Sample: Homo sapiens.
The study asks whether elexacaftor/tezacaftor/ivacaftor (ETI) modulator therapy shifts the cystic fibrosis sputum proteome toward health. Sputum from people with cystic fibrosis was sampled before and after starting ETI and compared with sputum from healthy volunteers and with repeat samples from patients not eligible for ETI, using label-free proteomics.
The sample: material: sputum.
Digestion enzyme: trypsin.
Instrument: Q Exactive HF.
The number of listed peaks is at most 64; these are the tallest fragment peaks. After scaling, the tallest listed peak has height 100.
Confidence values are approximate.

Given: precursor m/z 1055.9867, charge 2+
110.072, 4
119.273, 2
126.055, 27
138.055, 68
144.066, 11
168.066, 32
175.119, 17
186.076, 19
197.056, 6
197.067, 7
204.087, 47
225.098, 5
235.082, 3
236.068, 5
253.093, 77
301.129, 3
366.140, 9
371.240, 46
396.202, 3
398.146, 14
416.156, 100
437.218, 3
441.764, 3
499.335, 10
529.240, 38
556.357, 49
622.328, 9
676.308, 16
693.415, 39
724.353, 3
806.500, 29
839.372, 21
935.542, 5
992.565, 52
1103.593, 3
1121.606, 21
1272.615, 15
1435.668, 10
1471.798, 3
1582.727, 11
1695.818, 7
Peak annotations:
* 175.12 = y1 +R
* 371.24 = y3 +PV
* 499.34 = y4 +K
* 556.36 = y5 +G
* 693.42 = y6 +H
* 806.50 = y7 +L
* 935.54 = y8 +E
* 992.57 = y9 +G
* 1121.61 = y10 +E
* 1435.67 = y12 +YC(+47.98)
* 1582.73 = y13 +F
* 1695.82 = y14 +I
* 253.09 = b2 +DH
* 416.16 = b3 +Y
* 529.24 = b4 +I
* 676.31 = b5 +F
* 839.37 = b6 +Y
* 1103.59 = y10-18
* 235.08 = b2-18
* 398.15 = b3-18
* 225.10 = a2
* 301.13 = internal HY
* 437.22 = internal GELH
* 110.07 = H immonium
Assignment: DHYIFYC(+47.98)EGELHGKPVR
Estimated probability: 90%
PTMs: trioxidation on C7; Chemical formula: C94H135N25O29S; Matched intensity: 69%; Observed mass: 2109.959 Da